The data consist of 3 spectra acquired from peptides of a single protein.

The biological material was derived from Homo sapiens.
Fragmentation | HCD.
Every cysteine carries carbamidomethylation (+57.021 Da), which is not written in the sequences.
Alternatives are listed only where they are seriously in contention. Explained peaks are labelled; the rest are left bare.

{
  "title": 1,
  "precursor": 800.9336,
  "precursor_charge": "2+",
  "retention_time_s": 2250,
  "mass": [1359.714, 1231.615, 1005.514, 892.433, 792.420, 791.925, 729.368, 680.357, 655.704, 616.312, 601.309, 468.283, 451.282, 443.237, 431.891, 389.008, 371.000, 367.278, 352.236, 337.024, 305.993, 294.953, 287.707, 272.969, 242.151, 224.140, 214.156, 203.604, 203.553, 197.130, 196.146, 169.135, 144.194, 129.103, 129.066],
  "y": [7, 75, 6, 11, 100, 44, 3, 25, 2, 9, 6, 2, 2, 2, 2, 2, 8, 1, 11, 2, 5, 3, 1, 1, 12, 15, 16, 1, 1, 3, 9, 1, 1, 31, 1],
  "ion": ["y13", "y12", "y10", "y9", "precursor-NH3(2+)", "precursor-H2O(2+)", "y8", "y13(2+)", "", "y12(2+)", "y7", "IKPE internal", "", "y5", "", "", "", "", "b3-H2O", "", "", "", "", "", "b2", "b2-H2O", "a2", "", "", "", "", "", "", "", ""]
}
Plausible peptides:
1) QIKPELYQGTGPGGR: very strong, 99%

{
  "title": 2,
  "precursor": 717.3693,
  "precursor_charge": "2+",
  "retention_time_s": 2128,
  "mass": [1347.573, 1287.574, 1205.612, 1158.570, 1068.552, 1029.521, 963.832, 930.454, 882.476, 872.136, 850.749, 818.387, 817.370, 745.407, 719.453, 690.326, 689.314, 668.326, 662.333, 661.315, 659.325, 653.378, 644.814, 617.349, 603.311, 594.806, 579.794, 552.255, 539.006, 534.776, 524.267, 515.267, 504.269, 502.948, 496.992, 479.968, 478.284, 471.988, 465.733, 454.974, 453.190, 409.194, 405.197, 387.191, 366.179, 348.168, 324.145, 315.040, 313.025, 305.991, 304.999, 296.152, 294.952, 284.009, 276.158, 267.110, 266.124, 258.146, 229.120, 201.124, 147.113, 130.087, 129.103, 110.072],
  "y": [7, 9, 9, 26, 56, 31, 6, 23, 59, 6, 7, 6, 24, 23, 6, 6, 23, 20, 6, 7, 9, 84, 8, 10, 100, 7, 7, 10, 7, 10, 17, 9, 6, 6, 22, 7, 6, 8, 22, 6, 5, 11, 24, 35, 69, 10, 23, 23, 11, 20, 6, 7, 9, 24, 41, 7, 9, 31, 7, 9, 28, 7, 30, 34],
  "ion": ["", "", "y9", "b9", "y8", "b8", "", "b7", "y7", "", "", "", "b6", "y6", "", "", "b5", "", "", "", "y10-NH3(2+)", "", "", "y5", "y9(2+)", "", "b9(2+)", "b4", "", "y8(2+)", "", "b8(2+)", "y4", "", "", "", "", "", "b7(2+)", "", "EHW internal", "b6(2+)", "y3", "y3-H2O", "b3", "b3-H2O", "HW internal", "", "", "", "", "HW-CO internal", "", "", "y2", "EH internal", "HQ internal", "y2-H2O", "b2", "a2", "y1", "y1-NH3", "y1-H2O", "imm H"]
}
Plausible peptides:
1) VEHWHQLVEEK: very strong, 99%

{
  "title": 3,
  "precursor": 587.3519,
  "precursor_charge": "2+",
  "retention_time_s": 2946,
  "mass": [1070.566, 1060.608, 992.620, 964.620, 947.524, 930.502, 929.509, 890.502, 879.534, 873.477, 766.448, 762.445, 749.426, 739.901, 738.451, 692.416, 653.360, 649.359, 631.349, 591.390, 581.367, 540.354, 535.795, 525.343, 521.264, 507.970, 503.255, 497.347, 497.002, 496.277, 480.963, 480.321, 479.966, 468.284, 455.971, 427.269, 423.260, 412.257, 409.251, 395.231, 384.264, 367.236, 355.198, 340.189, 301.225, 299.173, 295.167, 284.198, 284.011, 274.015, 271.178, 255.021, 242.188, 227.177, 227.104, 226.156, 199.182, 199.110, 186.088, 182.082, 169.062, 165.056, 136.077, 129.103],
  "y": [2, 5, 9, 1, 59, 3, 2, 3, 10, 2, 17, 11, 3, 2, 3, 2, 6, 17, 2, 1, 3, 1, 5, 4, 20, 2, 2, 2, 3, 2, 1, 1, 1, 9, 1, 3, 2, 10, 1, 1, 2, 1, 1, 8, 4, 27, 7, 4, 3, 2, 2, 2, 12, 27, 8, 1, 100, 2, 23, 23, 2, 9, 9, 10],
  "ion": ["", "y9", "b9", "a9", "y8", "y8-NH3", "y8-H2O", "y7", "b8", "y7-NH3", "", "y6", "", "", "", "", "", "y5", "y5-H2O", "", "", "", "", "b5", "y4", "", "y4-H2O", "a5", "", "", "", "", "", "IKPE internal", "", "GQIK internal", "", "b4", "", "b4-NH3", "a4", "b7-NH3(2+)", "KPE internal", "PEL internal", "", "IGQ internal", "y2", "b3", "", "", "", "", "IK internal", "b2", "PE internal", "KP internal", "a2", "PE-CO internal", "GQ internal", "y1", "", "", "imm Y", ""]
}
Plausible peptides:
1) LIGQIKPELY: very strong, 99%

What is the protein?
Synaptotagmin-3 (SYT3, Q9BQG1).

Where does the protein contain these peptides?
LIGQIKPELY (266-275), QIKPELYQGTGPGGR (269-283), VEHWHQLVEEK (561-571).

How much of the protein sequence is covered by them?
Coverage by residue: 29 of 590 (5%).